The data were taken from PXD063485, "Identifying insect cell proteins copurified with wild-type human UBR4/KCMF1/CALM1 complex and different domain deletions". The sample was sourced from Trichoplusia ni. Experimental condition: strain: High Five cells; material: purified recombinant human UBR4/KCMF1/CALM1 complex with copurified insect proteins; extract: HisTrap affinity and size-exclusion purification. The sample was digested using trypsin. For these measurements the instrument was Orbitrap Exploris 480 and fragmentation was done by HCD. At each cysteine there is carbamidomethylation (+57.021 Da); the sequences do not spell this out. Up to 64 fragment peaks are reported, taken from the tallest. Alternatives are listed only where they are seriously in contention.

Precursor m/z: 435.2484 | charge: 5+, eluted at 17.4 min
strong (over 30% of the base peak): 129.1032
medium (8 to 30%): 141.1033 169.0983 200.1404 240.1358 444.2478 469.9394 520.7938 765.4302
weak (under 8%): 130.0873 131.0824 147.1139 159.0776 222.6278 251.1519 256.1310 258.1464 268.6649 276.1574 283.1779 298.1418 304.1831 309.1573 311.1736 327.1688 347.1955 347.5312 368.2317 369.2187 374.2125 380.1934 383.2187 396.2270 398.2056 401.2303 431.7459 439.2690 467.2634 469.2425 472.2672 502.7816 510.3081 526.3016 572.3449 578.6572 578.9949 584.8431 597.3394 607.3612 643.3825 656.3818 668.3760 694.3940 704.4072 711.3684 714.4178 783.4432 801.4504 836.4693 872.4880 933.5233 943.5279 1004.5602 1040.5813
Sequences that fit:
  PAAAKPASAPAAKPAASAAKPAEK (99%)
Molecular formula: C96H162N28O29
Backbone bonds with an ion: 22 of 23
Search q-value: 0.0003
Protein's organism: Trichoplusia ni
Neutral mass: 2171.206 Da
Fragment matches:
y1-H2O+	129.10
y1-NH3+	130.09
internal-AS-CO	131.08
a2+	141.10
y1+	147.11
internal-AS	159.08
b2+	169.10
internal-AK	200.14
y4++	222.63
b3+	240.14
internal-PAS	256.13
y2-H2O+	258.15
b6++	268.66
y2+	276.16
a4+	283.18
internal-PAE	298.14
b7++	304.18
b4+	311.17
internal-PASA	327.17
y3+	347.20
y11+++	347.53
internal-AAKP	368.23
b9-H2O++	374.21
b9++	383.22
internal-PAASA	398.21
y8++	401.23
b10++	431.75
b5+	439.27
y4+	444.25
b11++	467.26
internal-PAASAA	469.24
y15+++	469.94
y10++	472.27
b12++	502.78
y11++	520.79
y5+	572.34
y19+++	578.66
y19+++ iso1	578.99
y12++	584.84
b7+	607.36
y6+	643.38
b8+	694.39
y15++	704.41
y7+	714.42
b9+	765.43
y17++	783.44
y8+	801.45
y9+	872.49
b11+	933.52
y10+	943.53
b12+	1004.56
y11+	1040.58